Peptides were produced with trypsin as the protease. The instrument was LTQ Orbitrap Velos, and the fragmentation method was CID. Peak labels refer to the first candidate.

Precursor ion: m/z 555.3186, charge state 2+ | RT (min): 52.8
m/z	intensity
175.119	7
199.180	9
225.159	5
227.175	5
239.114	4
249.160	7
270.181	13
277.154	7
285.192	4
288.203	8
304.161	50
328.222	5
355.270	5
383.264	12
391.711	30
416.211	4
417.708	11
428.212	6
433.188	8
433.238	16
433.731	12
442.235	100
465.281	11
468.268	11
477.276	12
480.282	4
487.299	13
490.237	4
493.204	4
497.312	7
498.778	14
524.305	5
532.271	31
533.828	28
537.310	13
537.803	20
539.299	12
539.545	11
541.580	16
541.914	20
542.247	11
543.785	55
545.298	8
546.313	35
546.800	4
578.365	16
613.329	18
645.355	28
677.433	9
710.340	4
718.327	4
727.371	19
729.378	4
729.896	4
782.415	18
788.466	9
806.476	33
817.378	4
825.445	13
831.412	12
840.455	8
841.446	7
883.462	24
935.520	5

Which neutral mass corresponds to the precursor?
That works out to 1108.623 Da: (m/z − 1.00728) × 2.

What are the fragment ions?
y1 +R = 175.119, y2 +E = 304.161, y4 +VE = 532.271, y5 +L = 645.355, y6 +H = 782.415, y6 2+ = 391.711, y7 +T = 883.462, y7 2+ = 442.235, y8 2+ +L = 498.778, b2 +LL = 227.175, b3 +T = 328.222, b4 +H = 465.281, b5 +L = 578.365, b6 +V = 677.433, b7 +E = 806.476, b8 +E = 935.520, b8 2+ = 468.268, b7-H2O = 788.466, a2 = 199.180, parent-H2O 2+ = 546.313, parent-NH3 2+ = 546.800, internal TH = 239.114

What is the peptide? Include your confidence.
LLTHLVEER
How sure: confident

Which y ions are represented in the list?
y1, y2, y4, y5, y6, y7 and y8.

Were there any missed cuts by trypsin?
Missed cleavages: none.